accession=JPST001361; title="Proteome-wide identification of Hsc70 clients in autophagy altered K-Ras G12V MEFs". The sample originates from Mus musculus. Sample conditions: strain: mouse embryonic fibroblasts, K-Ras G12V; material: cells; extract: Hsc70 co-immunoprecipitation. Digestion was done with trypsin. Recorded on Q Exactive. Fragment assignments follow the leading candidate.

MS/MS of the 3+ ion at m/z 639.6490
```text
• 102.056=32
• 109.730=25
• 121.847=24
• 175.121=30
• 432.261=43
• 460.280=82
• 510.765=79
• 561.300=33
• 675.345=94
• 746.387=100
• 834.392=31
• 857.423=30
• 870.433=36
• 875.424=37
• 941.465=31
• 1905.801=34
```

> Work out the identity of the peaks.
102.06 imm. E, 175.12 y(1), 432.26 y(4), 561.30 y(5), 675.35 y(6), 746.39 y(7), 857.42 y(8)-H2O, 870.43 b(7), 875.42 y(8), 941.47 b(8)

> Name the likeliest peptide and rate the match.
LQRELDDATEANEGLSR
Probability correct: 99%

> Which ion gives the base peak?
It is y(7) at m/z 746.387: the last 7 residues (ANEGLSR), charge 1+.

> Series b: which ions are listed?
b7 and b8.